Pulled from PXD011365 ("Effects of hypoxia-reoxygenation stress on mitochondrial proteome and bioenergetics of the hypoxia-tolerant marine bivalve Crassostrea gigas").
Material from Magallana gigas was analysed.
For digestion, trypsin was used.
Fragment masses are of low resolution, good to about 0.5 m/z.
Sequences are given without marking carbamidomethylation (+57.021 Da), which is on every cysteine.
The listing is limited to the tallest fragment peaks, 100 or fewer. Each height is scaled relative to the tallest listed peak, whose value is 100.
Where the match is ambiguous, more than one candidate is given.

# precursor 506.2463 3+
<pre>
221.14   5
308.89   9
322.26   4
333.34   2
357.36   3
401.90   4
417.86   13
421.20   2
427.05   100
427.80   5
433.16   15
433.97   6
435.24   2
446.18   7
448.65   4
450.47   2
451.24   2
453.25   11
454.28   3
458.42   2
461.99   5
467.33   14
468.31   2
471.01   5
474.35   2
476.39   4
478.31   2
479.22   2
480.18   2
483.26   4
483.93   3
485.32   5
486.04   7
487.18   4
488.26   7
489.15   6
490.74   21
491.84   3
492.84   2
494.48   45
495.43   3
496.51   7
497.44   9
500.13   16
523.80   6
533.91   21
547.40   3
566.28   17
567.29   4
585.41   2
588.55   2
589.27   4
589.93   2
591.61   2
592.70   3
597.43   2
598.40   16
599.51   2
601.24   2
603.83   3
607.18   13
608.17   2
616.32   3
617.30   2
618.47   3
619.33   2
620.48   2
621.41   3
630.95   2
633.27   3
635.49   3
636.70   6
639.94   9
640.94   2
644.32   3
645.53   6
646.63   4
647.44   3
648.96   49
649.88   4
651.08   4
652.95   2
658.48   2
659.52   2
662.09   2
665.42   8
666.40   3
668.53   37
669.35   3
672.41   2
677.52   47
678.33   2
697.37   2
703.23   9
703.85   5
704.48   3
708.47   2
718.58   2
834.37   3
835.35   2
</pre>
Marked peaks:
221.14 → b2
322.26 → b3
417.86 → b7-H2O 2+
427.05 → b7 2+
433.16 → b4-H2O or y10 3+
453.25 → y3
454.28 → y3 13C
467.33 → b8-H2O 2+
533.91 → y8 2+
566.28 → y4
567.29 → y4 13C
598.40 → y9 2+
639.94 → y10-H2O 2+
648.96 → y10 2+
665.42 → y5
666.40 → y5 13C
668.53 → y11-H2O 2+
677.52 → y11 2+
Assignment: YGTETYHVLFMR (99%)
Mass error: -0.6 ppm; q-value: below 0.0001; Protein match: Kyphoscoliosis peptidase (CGI_10015149, K1Q9Z3); Protein positions: 476-487; Taxon: Magallana gigas